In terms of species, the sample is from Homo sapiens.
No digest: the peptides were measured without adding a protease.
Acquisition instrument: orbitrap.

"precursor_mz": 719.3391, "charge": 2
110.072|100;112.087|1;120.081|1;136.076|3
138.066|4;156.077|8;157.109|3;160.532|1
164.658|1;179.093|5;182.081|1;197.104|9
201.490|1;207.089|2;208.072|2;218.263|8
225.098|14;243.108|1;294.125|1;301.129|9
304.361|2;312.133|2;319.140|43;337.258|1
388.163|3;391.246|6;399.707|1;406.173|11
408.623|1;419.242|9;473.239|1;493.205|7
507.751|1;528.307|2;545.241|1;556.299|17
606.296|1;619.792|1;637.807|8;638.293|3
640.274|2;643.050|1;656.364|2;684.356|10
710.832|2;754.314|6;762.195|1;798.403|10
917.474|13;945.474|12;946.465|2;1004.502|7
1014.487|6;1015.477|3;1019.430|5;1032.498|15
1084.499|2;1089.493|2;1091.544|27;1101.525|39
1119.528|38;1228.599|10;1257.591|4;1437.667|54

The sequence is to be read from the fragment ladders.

Neutral mass 1436.664 Da (precursor m/z 719.3391, 2+).

y series, read from the C-terminus, beginning at water plus a proton (19.018):
y1 182.081: +163.063 = Y
y2 319.140: +137.059 = H
y3 406.173: +87.033 = S
y4 493.205: +87.032 = S
y5 640.274: +147.069 = F
y6 754.314: +114.040 = N
y8 1019.430: +265.116 = tentatively H + Q, order unknown
Between the last y ion and the whole peptide (MH+): 418.24 = a gap, left open

Start at 1.007 (a proton) and follow the b series from the N-terminus:
b 419.242: +418.235 = a gap, left open
b 556.299: +137.057 = H
b 684.356: +128.057 = Q
b 798.403: +114.047 = N
b 945.474: +147.071 = F
b 1032.498: +87.024 = S
b 1119.528: +87.030 = S
Subtracting water and the last b ion from MH+: 300.13 = tentatively H + Y, or N + W, order unknown

These steps get as far as {418.235}HQNFSSHY, leaving the gaps open.

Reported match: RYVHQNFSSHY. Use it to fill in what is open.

418.235: RYV, 418.233 by calculation
Calculated mass 1436.659 Da; observed 1436.664 Da.

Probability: 0.99
Annotation: 110.072 immonium H, 112.087 immonium R-NH3, 120.081 immonium F, 136.076 immonium Y, 182.081 y(1)+, 197.104 internal SH-CO, 207.089 internal SH-H2O, 225.098 internal SH, 243.108 internal QN, 301.129 y(2)-H2O+, 312.133 internal SSH, 319.140 y(2)+, 388.163 y(3)-H2O+, 391.246 a(3)+, 399.707 b(6)++, 406.173 y(3)+, 419.242 b(3)+, 473.239 b(7)++, 493.205 y(4)+, 507.751 b(8)-H2O++, 528.307 a(4)+, 556.299 b(4)+, 619.792 b(10)-H2O++, 640.274 y(5)+, 656.364 a(5)+, 684.356 b(5)+, 710.832 parent-NH3++, 754.314 y(6)+, 798.403 b(6)+, 917.474 a(7)+, 945.474 b(7)+, 1004.502 a(8)+, 1014.487 b(8)-H2O+, 1015.477 b(8)-NH3+, 1019.430 y(8)+, 1032.498 b(8)+, 1091.544 a(9)+, 1101.525 b(9)-H2O+, 1119.528 b(9)+, 1437.667 parent+